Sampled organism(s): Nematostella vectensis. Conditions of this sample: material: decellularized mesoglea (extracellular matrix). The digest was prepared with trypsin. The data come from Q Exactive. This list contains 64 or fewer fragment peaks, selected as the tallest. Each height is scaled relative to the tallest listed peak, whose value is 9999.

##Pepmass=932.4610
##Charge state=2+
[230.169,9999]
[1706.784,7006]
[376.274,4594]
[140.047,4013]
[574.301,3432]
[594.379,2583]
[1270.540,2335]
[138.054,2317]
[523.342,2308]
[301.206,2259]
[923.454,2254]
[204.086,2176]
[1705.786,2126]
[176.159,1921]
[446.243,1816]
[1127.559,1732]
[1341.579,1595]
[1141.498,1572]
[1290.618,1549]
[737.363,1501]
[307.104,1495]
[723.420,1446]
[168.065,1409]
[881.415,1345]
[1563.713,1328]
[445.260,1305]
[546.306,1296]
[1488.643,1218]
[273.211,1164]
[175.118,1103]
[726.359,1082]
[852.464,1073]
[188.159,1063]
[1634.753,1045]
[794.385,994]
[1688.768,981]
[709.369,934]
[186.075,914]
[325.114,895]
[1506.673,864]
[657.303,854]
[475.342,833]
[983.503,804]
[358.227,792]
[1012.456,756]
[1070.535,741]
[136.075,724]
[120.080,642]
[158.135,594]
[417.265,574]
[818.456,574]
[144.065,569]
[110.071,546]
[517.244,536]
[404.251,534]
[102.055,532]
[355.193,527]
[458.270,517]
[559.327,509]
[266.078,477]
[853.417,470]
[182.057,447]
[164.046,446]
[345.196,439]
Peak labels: 102.055 -> immonium E, 120.080 -> immonium F, 136.075 -> immonium Y, 230.169 -> cleaved tag, 273.211 -> a1, 301.206 -> b1, 358.227 -> b2, 376.274 -> y1, 417.265 -> a3, 445.260 -> b3, 523.342 -> y2, 546.306 -> a4, 574.301 -> b4, 594.379 -> y3, 709.369 -> a5, 723.420 -> y4, 737.363 -> b5, 794.385 -> b6, 852.464 -> y5, 853.417 -> a7, 881.415 -> b7, 923.454 -> precursor-H2O++, 983.503 -> y6, 1012.456 -> b8, 1070.535 -> y7, 1127.559 -> y8, 1141.498 -> b9, 1270.540 -> b10, 1290.618 -> y9, 1341.579 -> b11, 1488.643 -> b12, 1563.713 -> y12
Sequence: (+229.16)-AGSEYGSMEEAFK(+229.16)
Confidence: firm
Modifications: a TMT 6/10/11-plex tag on the N-terminus and a TMT 6/10/11-plex tag on K13; Monoisotopic mass: 1862.9126 Da; Cleavages seen: 12 of 12; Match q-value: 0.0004; Taxon: Nematostella vectensis; Order not fixed by the main ion series: none